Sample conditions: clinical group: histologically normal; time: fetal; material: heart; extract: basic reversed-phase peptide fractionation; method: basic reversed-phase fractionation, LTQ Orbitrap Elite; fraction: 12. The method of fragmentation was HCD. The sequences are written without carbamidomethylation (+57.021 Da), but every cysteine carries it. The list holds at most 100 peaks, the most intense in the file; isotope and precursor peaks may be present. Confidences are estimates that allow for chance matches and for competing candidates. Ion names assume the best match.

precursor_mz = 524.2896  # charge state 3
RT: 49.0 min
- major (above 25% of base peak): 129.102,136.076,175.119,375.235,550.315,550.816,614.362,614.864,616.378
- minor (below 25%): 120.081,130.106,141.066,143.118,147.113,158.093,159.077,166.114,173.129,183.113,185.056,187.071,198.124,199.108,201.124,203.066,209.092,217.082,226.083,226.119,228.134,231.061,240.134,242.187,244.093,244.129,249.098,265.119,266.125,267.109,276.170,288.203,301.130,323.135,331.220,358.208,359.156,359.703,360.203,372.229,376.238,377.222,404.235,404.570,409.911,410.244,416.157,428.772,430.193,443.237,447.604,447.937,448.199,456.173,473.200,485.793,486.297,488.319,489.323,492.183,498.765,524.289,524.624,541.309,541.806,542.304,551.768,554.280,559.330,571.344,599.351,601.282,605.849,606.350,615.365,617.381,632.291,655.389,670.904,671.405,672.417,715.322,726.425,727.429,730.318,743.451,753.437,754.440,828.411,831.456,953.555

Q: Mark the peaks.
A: y1-17 at 158.093 | y2^2+ at 166.114 | y1 at 175.119 | a2 at 203.066 | internal-EN-18 at 226.083 | internal-NI at 228.134 | b2 at 231.061 | internal-LK at 242.187 | internal-EN at 244.093 | y2 at 331.220 | y6^2+ at 372.229 | y10^3+ at 409.911 | y10^3+ isotope at 410.244 | y7^2+ at 428.772 | y3-17 at 443.237 | y11^3+ at 447.604 | y11^3+ isotope at 447.937 | y8^2+ at 485.793 | y8^2+ isotope at 486.297 | precursor^3+ at 524.289 | precursor^3+ isotope at 524.624 | y9-18^2+ at 541.309 | y9-18^2+ isotope at 541.806 | y4-17 at 542.304 | y9^2+ at 550.315 | y9^2+ isotope at 550.816 | y4 at 559.330 | b5 at 601.282 | y10-17^2+ at 605.849 | y10-17^2+ isotope at 606.350 | y10^2+ at 614.362 | y10^2+ isotope at 614.864 | y10^2+ 2nd isotope at 615.365 | y5-17 at 655.389 | y11^2+ at 670.904 | y11^2+ isotope at 671.405 | y5 at 672.417 | b6 at 715.322 | y6-17 at 726.425 | y6-17 isotope at 727.429 | y6 at 743.451 | b7 at 828.411 | y8-17 at 953.555

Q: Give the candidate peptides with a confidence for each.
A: DDLKENIAIVERR
Chance of being right: 99%
Could also be: none close